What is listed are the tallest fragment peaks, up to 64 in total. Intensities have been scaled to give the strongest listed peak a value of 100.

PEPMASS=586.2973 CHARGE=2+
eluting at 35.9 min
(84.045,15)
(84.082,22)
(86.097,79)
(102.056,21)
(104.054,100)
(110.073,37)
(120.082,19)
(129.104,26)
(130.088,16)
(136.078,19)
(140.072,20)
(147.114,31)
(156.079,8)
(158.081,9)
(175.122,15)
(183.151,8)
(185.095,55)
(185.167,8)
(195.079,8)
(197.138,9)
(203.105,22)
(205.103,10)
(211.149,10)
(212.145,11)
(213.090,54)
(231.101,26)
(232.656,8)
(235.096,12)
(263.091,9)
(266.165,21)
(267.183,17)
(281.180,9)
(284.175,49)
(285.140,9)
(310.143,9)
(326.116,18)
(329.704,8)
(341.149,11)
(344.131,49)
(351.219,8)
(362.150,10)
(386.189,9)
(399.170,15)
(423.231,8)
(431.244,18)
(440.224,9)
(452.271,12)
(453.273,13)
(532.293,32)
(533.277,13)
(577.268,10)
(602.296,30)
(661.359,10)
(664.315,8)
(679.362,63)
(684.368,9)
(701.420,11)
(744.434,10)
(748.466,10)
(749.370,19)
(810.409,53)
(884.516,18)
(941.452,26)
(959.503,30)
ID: DPPLFPSENR
Estimated confidence: firm, 98%
Chemical formula: C52H78N14O17
Error: +11.2 ppm
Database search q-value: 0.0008
Measured neutral mass: 1170.580 Da
Termini: one end was not made by the enzyme
Stretches of unproven order: D1-P2, P6-N9
Peak labels:
86.097 L/I immonium
185.095 a2
213.090 b2
602.296 y5
959.503 y8
102.056 E immonium
749.370 y6
120.082 F immonium
84.045 E-H2O immonium
175.122 y1
310.143 b3
195.079 b2-H2O
423.231 b4

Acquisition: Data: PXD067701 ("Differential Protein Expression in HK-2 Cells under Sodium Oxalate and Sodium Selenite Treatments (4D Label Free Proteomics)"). This sample is of Homo sapiens origin. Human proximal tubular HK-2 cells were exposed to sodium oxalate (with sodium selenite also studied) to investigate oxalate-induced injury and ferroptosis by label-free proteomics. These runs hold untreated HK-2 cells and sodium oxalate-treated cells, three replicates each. Cleavage enzyme: trypsin. Acquired on Q Exactive with HCD.